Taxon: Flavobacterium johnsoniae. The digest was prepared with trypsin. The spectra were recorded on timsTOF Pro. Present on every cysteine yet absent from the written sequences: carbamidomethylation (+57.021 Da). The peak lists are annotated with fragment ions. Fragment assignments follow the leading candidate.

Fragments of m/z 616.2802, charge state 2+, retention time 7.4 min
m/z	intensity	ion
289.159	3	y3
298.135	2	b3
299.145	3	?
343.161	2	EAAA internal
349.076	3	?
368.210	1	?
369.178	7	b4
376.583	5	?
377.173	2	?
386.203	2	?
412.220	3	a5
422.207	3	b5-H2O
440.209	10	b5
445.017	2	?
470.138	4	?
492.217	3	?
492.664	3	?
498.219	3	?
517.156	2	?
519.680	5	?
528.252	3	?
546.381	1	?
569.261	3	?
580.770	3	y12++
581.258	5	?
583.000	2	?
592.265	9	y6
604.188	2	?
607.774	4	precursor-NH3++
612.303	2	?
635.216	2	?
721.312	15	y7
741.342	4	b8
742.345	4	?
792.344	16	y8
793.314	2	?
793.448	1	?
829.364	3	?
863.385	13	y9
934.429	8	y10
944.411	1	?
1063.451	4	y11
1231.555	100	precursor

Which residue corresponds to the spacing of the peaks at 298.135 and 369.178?
The residue matching the gap of 71.043 is alanine (A), residue mass 71.037.

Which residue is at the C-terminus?
Arginine [R].

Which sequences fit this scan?
APEAAAETSN(deam)GGR, 95%

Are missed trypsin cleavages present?
Zero missed sites.

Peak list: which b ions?
b3, b4, b5 and b8.

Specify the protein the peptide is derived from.
Dihydrolipoamide acetyltransferase component of pyruvate dehydrogenase complex (SAMN05444388_101382, A0A1M5GET9), residues 236 to 248.

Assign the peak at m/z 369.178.
Ion b4 is the peak at m/z 369.178: the first 4 residues (APEA), charge 1+.